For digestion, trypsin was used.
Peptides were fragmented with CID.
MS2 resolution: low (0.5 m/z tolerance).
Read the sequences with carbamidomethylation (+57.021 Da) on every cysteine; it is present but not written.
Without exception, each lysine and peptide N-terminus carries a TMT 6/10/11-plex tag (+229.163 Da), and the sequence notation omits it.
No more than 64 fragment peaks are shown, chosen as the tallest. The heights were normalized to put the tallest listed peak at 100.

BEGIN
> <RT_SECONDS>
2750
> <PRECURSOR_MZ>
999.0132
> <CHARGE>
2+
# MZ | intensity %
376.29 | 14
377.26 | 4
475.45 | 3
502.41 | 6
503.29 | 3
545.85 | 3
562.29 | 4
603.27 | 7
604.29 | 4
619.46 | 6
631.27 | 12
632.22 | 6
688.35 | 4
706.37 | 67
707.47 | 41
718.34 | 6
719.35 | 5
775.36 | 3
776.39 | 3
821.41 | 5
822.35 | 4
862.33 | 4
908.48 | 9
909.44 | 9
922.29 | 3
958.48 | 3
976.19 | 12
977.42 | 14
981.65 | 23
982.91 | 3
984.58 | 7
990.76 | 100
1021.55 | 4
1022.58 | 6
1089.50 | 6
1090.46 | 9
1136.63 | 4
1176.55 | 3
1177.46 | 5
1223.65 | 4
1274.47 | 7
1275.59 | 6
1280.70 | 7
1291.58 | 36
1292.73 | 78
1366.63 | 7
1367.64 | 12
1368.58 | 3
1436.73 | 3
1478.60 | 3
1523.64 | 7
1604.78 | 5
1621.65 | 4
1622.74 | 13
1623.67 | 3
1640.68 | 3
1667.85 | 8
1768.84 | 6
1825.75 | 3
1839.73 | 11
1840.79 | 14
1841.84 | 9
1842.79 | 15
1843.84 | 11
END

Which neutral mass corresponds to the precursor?
1996.012 Da, obtained as 2 × (m/z − 1.00728).

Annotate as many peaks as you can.
376.29 -> y1+; 562.29 -> y3+; 619.46 -> y4+; 706.37 -> y5+; 821.41 -> y6+; 908.48 -> y7+; 1021.55 -> y8+; 1366.63 -> y12+; 631.27 -> b4+; 718.34 -> b5+; 775.36 -> b6+; 862.33 -> b7+; 1089.50 -> b9+; 1176.55 -> b10+; 1291.58 -> b11+; 1621.65 -> b15+; 688.35 -> y5-H2O+; 1478.60 -> y13-NH3+; 958.48 -> b8-H2O+; 1274.47 -> b11-NH3+; 1604.78 -> b15-NH3+; 603.27 -> a4+; 377.26 -> y1+ M+1; 632.22 -> b4+ M+1; 1275.59 -> b11-NH3+ M+1

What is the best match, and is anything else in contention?
TGNESGSNLSDSGSVK
How sure: confident

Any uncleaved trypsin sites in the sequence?
None.

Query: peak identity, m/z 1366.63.
m/z 1366.63 is assigned as y12+, that is, the last 12 residues (SGSNLSDSGSVK), charge 1+.